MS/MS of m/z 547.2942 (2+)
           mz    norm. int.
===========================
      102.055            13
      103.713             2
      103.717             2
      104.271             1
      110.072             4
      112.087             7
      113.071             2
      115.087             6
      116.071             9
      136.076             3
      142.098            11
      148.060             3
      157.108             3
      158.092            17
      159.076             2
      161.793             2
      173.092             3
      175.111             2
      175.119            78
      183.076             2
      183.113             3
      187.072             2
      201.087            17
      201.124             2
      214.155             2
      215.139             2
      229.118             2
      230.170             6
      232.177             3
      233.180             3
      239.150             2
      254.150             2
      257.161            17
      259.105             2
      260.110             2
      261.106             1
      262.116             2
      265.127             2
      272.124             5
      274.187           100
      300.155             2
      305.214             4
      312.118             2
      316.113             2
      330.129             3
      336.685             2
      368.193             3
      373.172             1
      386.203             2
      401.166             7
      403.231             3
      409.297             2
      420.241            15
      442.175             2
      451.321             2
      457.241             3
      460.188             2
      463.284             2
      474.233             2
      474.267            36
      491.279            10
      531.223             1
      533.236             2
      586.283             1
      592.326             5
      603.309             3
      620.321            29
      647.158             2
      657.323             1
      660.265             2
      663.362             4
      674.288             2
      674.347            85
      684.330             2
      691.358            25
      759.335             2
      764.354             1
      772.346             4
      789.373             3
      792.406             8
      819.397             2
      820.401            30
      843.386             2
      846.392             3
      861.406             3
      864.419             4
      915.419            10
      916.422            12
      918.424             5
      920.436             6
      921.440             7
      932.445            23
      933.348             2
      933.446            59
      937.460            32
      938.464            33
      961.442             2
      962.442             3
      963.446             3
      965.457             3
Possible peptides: {"[TMTpro]-DAEAEVR": "70%"}
Neutral mass: 1092.574 Da
Ions assigned:
y2	274.187
y6	674.347
y1	175.119
y4	474.267
b5	820.401
b3	620.321
b4	691.358
y1-NH3	158.092
int(AE)	201.087
y2-NH3	257.161
b1	420.241
imm E	102.055
b2	491.279
a5	792.406
int(AEAE)	401.166
imm R-NH3	112.087
int(AEA)	272.124
a3	592.326
a4	663.362
intact tag	305.214
int(AE-CO)	173.092
y5	603.309
y3	403.231
int(EAE)	330.129
y1-H2O	157.108
y4-NH3	457.241
int(EV-CO)	201.124
int(AEV)	300.155
int(EV)	229.118
int(EAE-H2O)	312.118
y3-NH3	386.203
int(AE-H2O)	183.076
a2	463.284
y5-NH3	586.283
y6-NH3	657.323

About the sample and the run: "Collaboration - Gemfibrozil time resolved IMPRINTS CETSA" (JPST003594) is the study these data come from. The sample originates from Homo sapiens. Sample conditions: strain: PC3; fraction: 12. The peptides come from proteins digested with trypsin. For these measurements the instrument was Q Exactive and fragmentation was done by HCD.